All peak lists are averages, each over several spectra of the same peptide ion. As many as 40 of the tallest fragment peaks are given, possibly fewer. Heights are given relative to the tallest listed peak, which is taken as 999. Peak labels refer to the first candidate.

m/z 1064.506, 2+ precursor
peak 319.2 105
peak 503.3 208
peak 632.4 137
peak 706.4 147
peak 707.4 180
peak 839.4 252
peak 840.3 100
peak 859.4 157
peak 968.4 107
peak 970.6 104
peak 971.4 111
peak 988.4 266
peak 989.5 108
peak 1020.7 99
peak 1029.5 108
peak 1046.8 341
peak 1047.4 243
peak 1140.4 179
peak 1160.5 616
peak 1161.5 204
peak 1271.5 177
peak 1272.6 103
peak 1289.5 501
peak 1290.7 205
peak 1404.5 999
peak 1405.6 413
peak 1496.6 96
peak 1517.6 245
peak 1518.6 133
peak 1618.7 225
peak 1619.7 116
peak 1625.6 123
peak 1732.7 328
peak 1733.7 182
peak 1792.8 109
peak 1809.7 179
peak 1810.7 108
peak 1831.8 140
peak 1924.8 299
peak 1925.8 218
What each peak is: 319.2 = y3+; 503.3 = y5+; 632.4 = y6+; 859.4 = y8+; 988.4 = y9+; 1160.5 = y11+; 1289.5 = y12+; 1404.5 = y13+; 1517.6 = y14+; 1618.7 = y15+; 1732.7 = y16+; 1831.8 = y17+; 839.4 = b8+; 968.4 = b9+; 1140.4 = b11+; 1496.6 = b14+; 1625.6 = b15+; 1809.7 = b17+; 1924.8 = b18+; 1271.5 = y12-H2O+; 706.4 = b7-H2O+; 707.4 = b7-NH3+; 1792.8 = b17-NH3+; 971.4 = y9-NH3+ or y18-H2O++; 840.3 = b8+ iso1; 989.5 = y9+ iso1; 1161.5 = y11+ iso1; 1272.6 = y12-H2O+ iso1; 1290.7 = y12+ iso1; 1405.6 = y13+ iso1; 1518.6 = y14+ iso1; 1619.7 = y15+ iso1; 1733.7 = y16+ iso1; 1810.7 = b17+ iso1; 1925.8 = b18+ iso1
Proposed peptide: APQVNTIDEGDENLEAIDGK (confidence 99%)
Intensity explained: 90%
Bond coverage: 13 of 19
Species: Schizosaccharomyces pombe
Order not fixed by the main ion series: A1-Q3, G10-D11, N13-L14, A16-I17, G19-K20

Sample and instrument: Organism of origin: Schizosaccharomyces pombe. Dissociation method: CID. MS2 resolution: low (0.5 m/z tolerance).